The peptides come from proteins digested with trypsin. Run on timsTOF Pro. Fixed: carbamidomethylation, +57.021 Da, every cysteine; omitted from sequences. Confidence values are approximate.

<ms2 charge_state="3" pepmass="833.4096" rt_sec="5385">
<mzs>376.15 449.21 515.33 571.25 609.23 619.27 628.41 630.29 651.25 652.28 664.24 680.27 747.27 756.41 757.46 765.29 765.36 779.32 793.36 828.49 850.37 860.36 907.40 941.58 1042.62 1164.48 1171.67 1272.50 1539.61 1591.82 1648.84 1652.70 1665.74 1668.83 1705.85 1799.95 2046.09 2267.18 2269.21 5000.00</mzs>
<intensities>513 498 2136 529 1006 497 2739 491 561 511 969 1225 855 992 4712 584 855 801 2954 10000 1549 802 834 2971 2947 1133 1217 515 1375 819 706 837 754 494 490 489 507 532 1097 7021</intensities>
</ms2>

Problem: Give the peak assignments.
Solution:
ion	m/z
y4	515.33
b5	609.23
y5	628.41
a6	652.28
b6	680.27
y6	757.46
a7	765.36
b7	793.36
y7	828.49
b8	850.37
b9	907.40
y8	941.58
y9	1042.62
b11	1164.48
y10	1171.67
b14-H2O	1539.61
y13	1591.82
y14	1648.84
b15-H2O	1652.70
y15	1705.85

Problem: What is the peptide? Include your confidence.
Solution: EGVYCALGGPCYETIAEINLLR
Estimated confidence: 99%

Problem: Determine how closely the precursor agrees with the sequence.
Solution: By calculation the m/z is 833.4067, which means an error of +3.5 ppm.

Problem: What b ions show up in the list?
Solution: b5, b6, b7, b8, b9 and b11.